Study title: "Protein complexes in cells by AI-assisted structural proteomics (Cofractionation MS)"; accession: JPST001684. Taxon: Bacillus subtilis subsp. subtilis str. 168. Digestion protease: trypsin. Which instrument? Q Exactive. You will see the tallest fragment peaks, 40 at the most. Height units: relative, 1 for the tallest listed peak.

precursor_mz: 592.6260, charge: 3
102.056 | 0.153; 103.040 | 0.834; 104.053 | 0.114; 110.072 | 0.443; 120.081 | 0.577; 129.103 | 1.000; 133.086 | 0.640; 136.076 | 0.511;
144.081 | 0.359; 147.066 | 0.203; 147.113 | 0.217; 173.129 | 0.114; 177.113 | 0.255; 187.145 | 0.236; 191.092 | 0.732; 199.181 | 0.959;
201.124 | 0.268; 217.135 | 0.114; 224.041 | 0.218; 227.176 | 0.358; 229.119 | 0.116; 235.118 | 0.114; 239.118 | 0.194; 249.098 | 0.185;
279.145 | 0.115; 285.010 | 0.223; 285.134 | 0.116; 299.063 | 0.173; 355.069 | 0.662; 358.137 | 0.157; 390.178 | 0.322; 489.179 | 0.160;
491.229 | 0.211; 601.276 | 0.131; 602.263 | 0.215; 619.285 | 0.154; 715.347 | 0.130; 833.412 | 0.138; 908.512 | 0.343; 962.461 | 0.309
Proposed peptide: LIMDGNAVETIQTHFS
Assignment confidence: probable
Elemental formula: C77H122N20O26S
Theoretical neutral mass: 1774.8560 Da
Mass error: +0.1 ppm
Share of listed intensity explained: 35%
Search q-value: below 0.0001
Protein: Adapter protein MecA 2 (mecB, P50734)
Taxon: Bacillus subtilis
Order not fixed by the main ion series: M3-A7, T10-I11, H14-S16
Marked peaks: y3 390.178; y4 491.229; y5 619.285; y7 833.412; y8 962.461; b2 227.176; b7 715.347; y5-H2O 601.276; y5-NH3 602.263; a2 199.181; int(DGNA) 358.137; imm E 102.056; imm M 104.053; imm H 110.072; imm F 120.081